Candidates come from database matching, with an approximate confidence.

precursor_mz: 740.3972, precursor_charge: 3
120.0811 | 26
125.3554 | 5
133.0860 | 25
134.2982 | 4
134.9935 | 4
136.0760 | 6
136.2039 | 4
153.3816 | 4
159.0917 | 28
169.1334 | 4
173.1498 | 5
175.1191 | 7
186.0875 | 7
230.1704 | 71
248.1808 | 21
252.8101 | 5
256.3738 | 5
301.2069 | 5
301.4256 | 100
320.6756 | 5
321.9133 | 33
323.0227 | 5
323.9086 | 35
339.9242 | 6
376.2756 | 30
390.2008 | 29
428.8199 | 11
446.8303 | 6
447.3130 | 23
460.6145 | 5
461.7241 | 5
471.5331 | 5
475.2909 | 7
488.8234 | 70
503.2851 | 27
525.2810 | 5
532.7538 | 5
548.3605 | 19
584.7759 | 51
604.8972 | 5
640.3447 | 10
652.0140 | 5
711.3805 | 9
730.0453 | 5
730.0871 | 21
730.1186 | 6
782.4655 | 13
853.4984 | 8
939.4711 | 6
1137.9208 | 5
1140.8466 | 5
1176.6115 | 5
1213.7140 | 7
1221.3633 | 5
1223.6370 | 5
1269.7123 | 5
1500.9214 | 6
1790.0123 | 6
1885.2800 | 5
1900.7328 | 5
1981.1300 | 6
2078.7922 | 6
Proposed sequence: (+229.16)-C(+57.02)LHANNWLQASFTAK(+229.16) (almost certain)
Modifications: a TMT 6/10/11-plex tag on the N-terminus, carbamidomethylation on C1 and a TMT 6/10/11-plex tag on K15
Elemental formula: C94[13C]8H157N25[15N]2O26S
Theoretical neutral mass: 2218.1723 Da
Precursor mass error: -1.1 ppm
Bond coverage: 10 of 14
Protein: Fibronectin type III and SPRY domain-containing protein 1 (Fsd1, Q7TPM6)
Residues: 392-406
Cleavage: one end was not made by the enzyme
Fragment assignments:
120.0811 immonium F
159.0917 immonium W
230.1704 tag ion
320.6756 b3^2
376.2756 y1
390.2008 b1
447.3130 y2
461.7241 b6-NH3^2
475.2909 a2
503.2851 b2
548.3605 y3
640.3447 b3
711.3805 b4
782.4655 y5
853.4984 y6
939.4711 b6

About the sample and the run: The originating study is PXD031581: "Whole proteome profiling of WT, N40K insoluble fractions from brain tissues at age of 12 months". Sample: Mus musculus. Conditions of this sample: run type: fraction series; material: hippocampus; time: 12 months of age; extract: RIPA-insoluble fraction (8 M urea, 2% SDS); tmt mix: wild type and N40K transgenic; fraction: 32. The peptides result from digestion with trypsin. The mass spectrometer used was Q Exactive HF, with HCD as the fragmentation method.